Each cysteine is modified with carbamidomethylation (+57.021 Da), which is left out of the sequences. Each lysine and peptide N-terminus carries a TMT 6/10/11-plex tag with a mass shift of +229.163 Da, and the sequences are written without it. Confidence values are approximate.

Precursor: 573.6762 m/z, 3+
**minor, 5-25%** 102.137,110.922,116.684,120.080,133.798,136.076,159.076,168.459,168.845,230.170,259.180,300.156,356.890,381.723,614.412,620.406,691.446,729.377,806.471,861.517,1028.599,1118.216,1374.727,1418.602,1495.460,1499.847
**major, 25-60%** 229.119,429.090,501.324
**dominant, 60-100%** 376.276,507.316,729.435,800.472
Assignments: 376.276 is y1 +K; 507.316 is y2 +M; 620.406 is y3 +L; 691.446 is y4 +A; 806.471 is y5 +D; 501.324 is b3 +TAV; 614.412 is b4 +L; 729.435 is b5 +D; 800.472 is b6 +A; 1028.599 is b8 +ID; 229.119 is internal LD; 300.156 is internal LDA; 230.170 is intact tag
Proposed peptide: TAVLDAIDALMK, probability 99%
Modifications: only the fixed ones
Formula: C71[13C]8H137N15[15N]2O22S
Calculated mass: 1718.0054 Da
Bonds covered: 9 of 11
Precursor neutral mass: 1718.007 Da

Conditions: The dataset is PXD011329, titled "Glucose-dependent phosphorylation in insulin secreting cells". Species sampled: Rattus norvegicus. Conditions of this sample: strain: INS-1E; material: cell lysate; medium: Krebs-Ringer bicarbonate HEPES buffer; multiplexed conditions: high glucose 16.7 mM and low glucose 2.5 mM at 5, 30 and 60 min. Enzyme used for proteolysis: trypsin. Data acquired on LTQ Orbitrap Elite.